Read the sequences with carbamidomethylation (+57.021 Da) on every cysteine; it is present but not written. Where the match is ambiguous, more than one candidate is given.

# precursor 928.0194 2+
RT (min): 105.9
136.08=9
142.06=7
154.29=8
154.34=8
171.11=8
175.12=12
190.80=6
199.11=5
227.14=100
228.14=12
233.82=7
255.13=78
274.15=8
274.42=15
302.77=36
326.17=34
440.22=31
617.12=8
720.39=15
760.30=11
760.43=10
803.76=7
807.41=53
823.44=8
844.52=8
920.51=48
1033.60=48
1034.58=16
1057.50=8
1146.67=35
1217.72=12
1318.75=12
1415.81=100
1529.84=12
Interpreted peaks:
175.12	y1 +R
720.39	y6
807.41	y7 +S
920.51	y8 +L
1033.60	y9 +L
1146.67	y10 +L
1217.72	y11 +A
1318.75	y12 +T
1415.81	y13 +P
1529.84	y14 +N
255.13	b2 +[Delta:H(2)C(2)]-DL
326.17	b3 +A
440.22	b4 +N
227.14	a2
171.11	internal AV
199.11	internal PT
Possible sequences:
1) [Delta:H(2)C(2)]-DLANPTALLLSAVMMLR, probability 0.75
2) something else, probability 0.25

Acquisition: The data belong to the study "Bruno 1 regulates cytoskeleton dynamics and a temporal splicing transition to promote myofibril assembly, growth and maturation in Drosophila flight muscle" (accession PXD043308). The sample derives from Drosophila melanogaster. Experimental condition: material: flight muscle. The peptides come from proteins digested with trypsin. Setup: Q Exactive HF, HCD.